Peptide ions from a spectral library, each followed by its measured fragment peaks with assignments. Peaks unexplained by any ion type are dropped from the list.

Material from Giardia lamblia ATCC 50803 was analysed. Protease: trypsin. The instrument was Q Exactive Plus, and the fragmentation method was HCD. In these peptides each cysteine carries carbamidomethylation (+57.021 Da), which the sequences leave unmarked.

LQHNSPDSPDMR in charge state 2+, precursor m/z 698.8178
101.07 139 imm(Q)
110.07 592 imm(H)
175.12 343 y1
225.12 85 b2-17
242.15 110 b2
306.16 999 y2
361.20 85 b3-18
379.21 293 b3
493.25 83 b4
578.25 659 y10(2+)
580.28 84 b5
605.27 305 y5
690.31 336 p-17(2+)
817.35 270 y7
904.38 333 y8
1018.42 322 y9
1155.48 260 y10
Confidence: 99%

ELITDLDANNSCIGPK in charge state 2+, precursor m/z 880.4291
129.10 572 y1-18
133.04 250 imm(C(cam))
147.11 318 y1
215.14 738 a2
243.13 999 b2
300.16 241 internal-LDA
301.11 187 internal-DAN
301.19 277 y3
574.30 105 y5
775.38 198 y7
889.42 214 y8
960.46 370 y9
1075.48 553 y10
1188.56 318 y11
1303.59 308 y12
1404.64 583 y13
Confidence: 99%

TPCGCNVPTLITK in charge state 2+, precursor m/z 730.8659
129.10 223 y1-18
130.09 117 y1-17
133.04 518 imm(C(cam))
147.11 298 y1
171.11 421 a2
181.10 78 b2-18
199.11 294 b2
215.14 43 internal-TL
218.06 63 internal-CG
230.10 52 internal-PC-28
230.15 153 y2-18
248.16 834 y2
258.09 125 internal-PC
294.18 53 internal-PTL-18
312.19 108 internal-PTL
315.11 62 internal-PCG
359.14 63 b3
361.24 289 y3
378.09 71 internal-CGC
416.16 73 b4
425.28 90 internal-PTLI
474.33 104 y4
492.14 43 internal-CGCN
526.32 50 internal-PTLIT
575.38 49 y5
589.19 44 internal-PCGCN
631.82 127 y11(2+)
654.42 49 y6-18
672.43 999 y6
680.34 714 y12(2+)
688.25 154 internal-PCGCNV
690.24 98 b6
721.86 127 p-18(2+)
761.31 105 a7
771.29 93 b7-18
771.50 117 y7
772.28 104 b7-17
789.30 395 b7
885.54 162 y8
969.39 93 b9-18
987.40 98 b9
1045.58 86 y9
1082.47 64 b10-18
1100.49 154 b10
1102.60 367 y10
1213.58 73 b11
1262.63 284 y11
Confidence: 99%